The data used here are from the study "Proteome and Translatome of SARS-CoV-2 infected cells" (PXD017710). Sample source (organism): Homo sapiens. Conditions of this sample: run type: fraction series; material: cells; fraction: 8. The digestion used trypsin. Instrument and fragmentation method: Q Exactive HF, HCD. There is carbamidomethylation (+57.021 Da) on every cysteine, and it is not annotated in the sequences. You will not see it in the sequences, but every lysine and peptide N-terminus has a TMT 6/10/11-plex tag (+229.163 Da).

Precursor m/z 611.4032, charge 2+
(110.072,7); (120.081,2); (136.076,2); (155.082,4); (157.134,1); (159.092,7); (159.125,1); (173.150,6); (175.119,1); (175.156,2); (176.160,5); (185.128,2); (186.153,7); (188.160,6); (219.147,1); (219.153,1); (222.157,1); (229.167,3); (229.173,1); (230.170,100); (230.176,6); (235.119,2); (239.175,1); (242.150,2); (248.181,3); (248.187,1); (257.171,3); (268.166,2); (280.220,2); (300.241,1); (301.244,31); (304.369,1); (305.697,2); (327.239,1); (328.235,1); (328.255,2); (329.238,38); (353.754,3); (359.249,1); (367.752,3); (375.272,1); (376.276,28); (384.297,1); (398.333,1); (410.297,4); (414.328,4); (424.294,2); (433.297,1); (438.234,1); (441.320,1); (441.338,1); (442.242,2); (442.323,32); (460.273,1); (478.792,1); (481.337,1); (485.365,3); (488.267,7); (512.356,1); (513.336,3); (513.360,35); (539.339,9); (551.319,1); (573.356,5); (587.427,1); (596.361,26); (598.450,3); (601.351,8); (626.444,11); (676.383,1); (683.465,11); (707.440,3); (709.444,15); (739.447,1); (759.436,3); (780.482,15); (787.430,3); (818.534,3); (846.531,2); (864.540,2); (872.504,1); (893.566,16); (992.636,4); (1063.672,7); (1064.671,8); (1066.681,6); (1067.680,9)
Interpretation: VLALGYK
Match probability: 99%
PTMs: only the fixed ones
Elemental formula: C53[13C]8H102N10[15N]2O13
Monoisotopic mass: 1220.7898 Da
Bond coverage: 6 of 6
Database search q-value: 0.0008
Source protein: Endoplasmic reticulum transmembrane helix translocase (ATP13A1, Q9HD20)
Residues: 685-691
Protein's organism: Homo sapiens
Observed mass: 1220.792 Da
Annotation: {"immonium Y": 136.076, "internal LA-CO": 157.134, "internal LA": 185.128, "intact tag": 230.170, "internal ALG": 242.150, "a1": 301.244, "b1": 329.238, "y1-NH3": 359.249, "y1": 376.276, "a2": 414.328, "b2": 442.323, "a3": 485.365, "b3": 513.360, "y2": 539.339, "y3": 596.361, "a4": 598.450, "b4": 626.444, "b5": 683.465, "y4": 709.444, "y5": 780.482, "a6": 818.534, "b6": 846.531, "y6": 893.566}